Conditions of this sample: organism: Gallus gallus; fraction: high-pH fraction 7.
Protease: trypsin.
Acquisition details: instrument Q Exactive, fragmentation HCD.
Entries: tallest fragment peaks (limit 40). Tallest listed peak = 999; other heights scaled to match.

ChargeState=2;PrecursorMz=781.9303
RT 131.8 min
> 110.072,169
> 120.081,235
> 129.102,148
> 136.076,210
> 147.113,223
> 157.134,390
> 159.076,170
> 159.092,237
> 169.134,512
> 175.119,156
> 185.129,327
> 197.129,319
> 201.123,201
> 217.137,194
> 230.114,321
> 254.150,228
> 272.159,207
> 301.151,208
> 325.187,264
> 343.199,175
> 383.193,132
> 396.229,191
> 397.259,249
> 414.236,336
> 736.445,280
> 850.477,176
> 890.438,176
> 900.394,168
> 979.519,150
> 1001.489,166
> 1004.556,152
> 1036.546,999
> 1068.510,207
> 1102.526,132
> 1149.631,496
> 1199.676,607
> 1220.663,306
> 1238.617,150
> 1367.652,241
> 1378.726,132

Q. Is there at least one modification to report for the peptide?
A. Nope.

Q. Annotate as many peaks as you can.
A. y1 147.11 | y3 397.26 | y6 736.45 | y7 850.48 | y8 979.52 | y9 1036.55 | y10 1149.63 | y11 1220.66 | y13 1378.73 | b2 185.13 | b3 272.16 | b4 343.20 | b5 414.24 | y1-H2O 129.10 | b3-H2O 254.15 | b4-H2O 325.19 | b5-H2O 396.23 | a2 157.13 | int. SA 159.08 | int. LS 201.12 | int. SAA 230.11 | imm(H) 110.07

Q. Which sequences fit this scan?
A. ALSAALGENPLEHLK, confident, 99%

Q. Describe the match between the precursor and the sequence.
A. The error is -0.2 ppm relative to the theoretical m/z of 781.9305.

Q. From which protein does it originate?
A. Zinc finger protein 687 (ZNF687, A0A8V1ALB3, Gallus gallus), residues 231 to 245.

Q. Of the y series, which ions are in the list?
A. y1, y3, y6, y7, y8, y9, y10, y11 and y13.